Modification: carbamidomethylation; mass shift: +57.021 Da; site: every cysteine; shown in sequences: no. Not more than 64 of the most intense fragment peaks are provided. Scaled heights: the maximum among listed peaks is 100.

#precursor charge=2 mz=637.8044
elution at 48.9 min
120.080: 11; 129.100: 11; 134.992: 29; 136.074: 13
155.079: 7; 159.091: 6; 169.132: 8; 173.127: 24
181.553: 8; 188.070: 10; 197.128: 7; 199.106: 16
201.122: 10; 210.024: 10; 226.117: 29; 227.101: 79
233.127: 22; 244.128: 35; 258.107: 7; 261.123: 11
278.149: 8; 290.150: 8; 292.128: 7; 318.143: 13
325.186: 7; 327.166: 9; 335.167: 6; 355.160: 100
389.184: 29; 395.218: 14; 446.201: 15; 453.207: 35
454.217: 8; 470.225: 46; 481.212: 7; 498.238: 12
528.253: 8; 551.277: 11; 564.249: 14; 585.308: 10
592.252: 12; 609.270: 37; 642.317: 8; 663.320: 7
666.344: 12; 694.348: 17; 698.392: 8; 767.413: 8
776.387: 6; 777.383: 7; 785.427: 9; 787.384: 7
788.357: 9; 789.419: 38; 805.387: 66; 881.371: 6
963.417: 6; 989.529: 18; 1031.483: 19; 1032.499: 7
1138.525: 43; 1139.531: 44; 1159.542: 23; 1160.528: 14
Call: YGPYQPVPEQP
Estimated probability: 99%
Modifications: none
Molecular formula: C60H83N13O18
Calculated mass: 1273.5979 Da
Bonds covered: 6 of 10
From protein: Statherin (STATH, P02808)
Location: 37-47
Neutral mass: 1273.594 Da
Order taken from the database: Y1-P3, P6-V7, P8-E9
Annotated peaks:
ion	m/z
imm Y	136.07
internal PV-28	169.13
internal PV	197.13
y2-18	226.12
y2-17	227.10
internal PY-28	233.13
y2	244.13
internal EQ	258.11
internal PY	261.12
a3	290.15
internal YQ	292.13
b3	318.14
internal QPV	325.19
y3-18	355.16
internal PYQ	389.18
internal GPYQ	446.20
y4-17	453.21
y4	470.23
b4	481.21
y5-18	551.28
b5-17	592.25
b5	609.27
y6	666.34
y7-18	776.39
y7-17	777.38
b7-18	787.38
b7-17	788.36
b7	805.39
b9	1031.48
b10	1159.54

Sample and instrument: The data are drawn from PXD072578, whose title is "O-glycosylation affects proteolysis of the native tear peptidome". In terms of species, the sample is from Homo sapiens. Conditions of this sample: material: tear fluid; extract: endogenous peptides (10 kDa filtrate). Proteolytic digestion was not part of the sample preparation. Fragmentation: HCD; instrument: Orbitrap Eclipse.